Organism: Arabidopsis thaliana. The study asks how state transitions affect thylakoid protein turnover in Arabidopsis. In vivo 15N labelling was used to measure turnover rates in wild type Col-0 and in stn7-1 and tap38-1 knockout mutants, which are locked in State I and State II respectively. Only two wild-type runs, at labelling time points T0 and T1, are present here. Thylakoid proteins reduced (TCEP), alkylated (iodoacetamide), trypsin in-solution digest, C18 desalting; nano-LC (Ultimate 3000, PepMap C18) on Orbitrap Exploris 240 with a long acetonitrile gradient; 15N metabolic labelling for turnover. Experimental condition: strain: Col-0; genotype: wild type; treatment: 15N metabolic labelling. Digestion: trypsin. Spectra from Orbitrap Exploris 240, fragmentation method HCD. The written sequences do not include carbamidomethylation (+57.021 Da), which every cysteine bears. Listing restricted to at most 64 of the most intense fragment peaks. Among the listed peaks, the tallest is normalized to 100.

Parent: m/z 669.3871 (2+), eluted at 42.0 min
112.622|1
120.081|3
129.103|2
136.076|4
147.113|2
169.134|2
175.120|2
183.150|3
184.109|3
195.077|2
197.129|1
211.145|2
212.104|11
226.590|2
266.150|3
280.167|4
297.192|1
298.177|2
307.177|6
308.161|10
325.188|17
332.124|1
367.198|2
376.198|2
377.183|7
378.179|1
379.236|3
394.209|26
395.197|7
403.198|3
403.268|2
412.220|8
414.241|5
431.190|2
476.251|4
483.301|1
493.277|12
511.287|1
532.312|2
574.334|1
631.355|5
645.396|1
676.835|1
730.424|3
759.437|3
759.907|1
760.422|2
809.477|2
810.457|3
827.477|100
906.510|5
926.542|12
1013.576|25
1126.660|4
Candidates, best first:
1) NPLSVPVGGATLGR, 99%
Modifications: none | Error: +10.0 ppm | Explained intensity: 82% | Cleavages seen: 8 of 13 | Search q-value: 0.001 | Measured neutral mass: 1336.760 Da
Peaks accounted for: y(9) = 827.477 | b(4)-H2O = 394.209 | y(11) = 1013.576 | b(3) = 325.188 | b(5)-H2O = 493.277 | y(10) = 926.542 | b(2) = 212.104 | b(3)-NH3 = 308.161 | b(4) = 412.220 | b(4)-NH3 = 395.197 | b(3)-H2O = 307.177 | y(7) = 631.355 | y(9)++ = 414.241 | internal PLS-H2O = 280.167 | y(12) = 1126.660 | a(2) = 184.109 | internal PL-CO = 183.150 | y(8) = 730.424 | y(9)-NH3 = 810.457 | internal VP-CO = 169.134 | b(2)-NH3 = 195.077 | internal PL = 211.145 | y(1) = 175.120 | internal PLS = 298.177 | internal VP = 197.129 | b(5) = 511.287 | a(3) = 297.192 | y(6) = 574.334